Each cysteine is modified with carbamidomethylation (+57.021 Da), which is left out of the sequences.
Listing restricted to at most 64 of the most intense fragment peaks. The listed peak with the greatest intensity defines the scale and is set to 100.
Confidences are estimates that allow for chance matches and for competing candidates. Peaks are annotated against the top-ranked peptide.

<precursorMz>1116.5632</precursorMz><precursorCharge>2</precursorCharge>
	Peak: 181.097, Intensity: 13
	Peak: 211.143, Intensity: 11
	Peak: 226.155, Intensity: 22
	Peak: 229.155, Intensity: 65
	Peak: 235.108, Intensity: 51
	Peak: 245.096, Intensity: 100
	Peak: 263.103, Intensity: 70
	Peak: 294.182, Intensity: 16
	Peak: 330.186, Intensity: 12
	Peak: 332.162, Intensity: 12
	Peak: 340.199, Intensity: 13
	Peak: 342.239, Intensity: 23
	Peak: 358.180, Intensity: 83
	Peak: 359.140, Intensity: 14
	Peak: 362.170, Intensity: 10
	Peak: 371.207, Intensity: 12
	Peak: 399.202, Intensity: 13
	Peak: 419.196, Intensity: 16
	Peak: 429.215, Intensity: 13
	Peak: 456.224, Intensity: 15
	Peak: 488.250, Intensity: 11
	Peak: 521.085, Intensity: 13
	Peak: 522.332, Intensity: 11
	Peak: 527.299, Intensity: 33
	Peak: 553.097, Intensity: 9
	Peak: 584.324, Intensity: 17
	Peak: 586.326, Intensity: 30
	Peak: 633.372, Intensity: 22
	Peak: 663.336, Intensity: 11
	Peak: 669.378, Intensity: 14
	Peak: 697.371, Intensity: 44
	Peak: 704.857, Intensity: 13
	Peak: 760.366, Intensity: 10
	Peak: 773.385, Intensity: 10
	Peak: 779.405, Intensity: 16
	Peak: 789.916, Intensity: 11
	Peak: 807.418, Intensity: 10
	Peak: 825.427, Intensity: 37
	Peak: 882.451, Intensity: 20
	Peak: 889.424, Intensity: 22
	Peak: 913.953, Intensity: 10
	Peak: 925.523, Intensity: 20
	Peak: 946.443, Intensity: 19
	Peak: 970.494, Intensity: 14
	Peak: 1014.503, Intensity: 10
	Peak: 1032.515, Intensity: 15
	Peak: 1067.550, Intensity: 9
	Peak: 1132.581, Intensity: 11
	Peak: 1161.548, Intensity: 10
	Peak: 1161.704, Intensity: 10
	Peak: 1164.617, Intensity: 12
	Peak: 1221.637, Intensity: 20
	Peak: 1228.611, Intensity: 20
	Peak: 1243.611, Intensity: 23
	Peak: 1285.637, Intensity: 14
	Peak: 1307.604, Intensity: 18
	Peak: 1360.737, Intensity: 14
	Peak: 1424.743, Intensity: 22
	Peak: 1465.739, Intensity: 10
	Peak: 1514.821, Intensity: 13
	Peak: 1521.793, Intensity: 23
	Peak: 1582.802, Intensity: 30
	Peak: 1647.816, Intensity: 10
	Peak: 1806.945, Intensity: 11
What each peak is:
- y_2-H2O, 211.143
- y_2, 229.155
- a_2, 235.108
- b_2-H2O, 245.096
- b_2, 263.103
- internal-PKN, 340.199
- y_3, 342.239
- internal-PM(ox)L, 358.180
- internal-NPM(ox), 359.140
- b_3, 362.170
- internal-GPPF, 399.202
- b_4, 419.196
- y_5-CH4SO, 522.332
- internal-PPFGK, 527.299
- y_5, 586.326
- internal-PKNPM(ox)L, 697.371
- b_7, 760.366
- y_8, 925.523
- b_10-H2O, 1014.503
- b_10, 1032.515
- b_11-H2O, 1161.548
- b_12-CH4SO, 1243.611
- b_12, 1307.604
- b_15-CH4SO, 1582.802
Rank 1: DFVGPPFGKSM(ox)QPKNPM(ox)LPL
Estimated confidence: 0.90
PTMs: oxidation on M11 and oxidation on M17
Chemical formula: C102H158N24O28S2
Share of listed intensity explained: 55%
Bonds covered: 9 of 19
From protein: Hydroxyacid-oxoacid transhydrogenase, mitochondrial (hphd-1, Q9U2M4)
Position in protein: 159-178
Taxon: Caenorhabditis elegans
Stretches of unproven order: D1-F2, P5-F7, G8-S10, M11-Q12, P13-N15, P16-M17, P19-L20

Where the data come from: Sampled organism(s): Caenorhabditis elegans. The study asks whether the disordered C-terminal domain of the synaptonemal complex protein SYP-4 carries phosphorylation sites that regulate meiotic crossovers in C. elegans. HA-tagged SYP-4 was immunoprecipitated from meiotic nuclei of synchronised young adults (three biological replicates; two trypsin-digested, one chymotrypsin-digested) and analysed for phosphosites. There are no treatment or genotype comparisons. Sample conditions: strain: syp-4::ha(ie29); gfp::cosa-1(meIs8); genotype: HA-tagged SYP-4, GFP-tagged COSA-1; material: meiotic nuclei from germline; time: young adult (48 hours after L1); medium: peptone-enriched nematode growth medium with E. coli OP50; treatment: bait: anti-HA antibody (SYP-4::HA); extract: anti-HA immunoprecipitation, in-gel digestion. Enzymatic digestion was performed using chymotrypsin.